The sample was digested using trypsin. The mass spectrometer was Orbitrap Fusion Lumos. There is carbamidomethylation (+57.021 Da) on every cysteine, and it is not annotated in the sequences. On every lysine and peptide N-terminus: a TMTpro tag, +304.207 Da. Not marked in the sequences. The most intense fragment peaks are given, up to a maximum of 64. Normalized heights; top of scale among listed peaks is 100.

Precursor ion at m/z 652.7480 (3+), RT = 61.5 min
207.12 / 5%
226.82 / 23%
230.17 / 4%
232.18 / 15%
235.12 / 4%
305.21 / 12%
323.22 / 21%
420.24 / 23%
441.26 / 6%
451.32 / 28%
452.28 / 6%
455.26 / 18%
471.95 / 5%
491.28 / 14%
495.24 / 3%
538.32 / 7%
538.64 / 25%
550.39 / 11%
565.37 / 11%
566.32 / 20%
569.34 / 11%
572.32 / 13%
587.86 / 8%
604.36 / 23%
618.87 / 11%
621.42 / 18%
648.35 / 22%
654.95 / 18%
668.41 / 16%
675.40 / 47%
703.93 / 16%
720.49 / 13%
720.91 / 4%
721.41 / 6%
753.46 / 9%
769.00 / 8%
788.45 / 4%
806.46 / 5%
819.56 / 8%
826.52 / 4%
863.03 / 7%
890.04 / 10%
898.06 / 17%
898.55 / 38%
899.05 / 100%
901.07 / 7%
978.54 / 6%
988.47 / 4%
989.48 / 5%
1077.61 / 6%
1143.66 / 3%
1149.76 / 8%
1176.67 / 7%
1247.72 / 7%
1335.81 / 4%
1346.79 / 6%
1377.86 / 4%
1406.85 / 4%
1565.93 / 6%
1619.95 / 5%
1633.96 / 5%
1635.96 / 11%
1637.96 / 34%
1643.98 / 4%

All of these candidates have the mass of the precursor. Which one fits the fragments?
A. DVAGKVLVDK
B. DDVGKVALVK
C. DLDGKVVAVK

DLDGKVVAVK, candidate C. Totals of matched b and y ions: 4 for A, 7 for B and 16 for C.

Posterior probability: 99%
Fragment ions:
305.21: intact tag
420.24: b1
451.32: y1
550.39: y2
569.34: b5++
618.87: b6++
621.42: y3
648.35: b3
654.95: y7++
668.41: b7++
703.93: b8++
720.49: y4
753.46: b9++
769.00: y9++
819.56: y5
1335.81: b7
1406.85: b8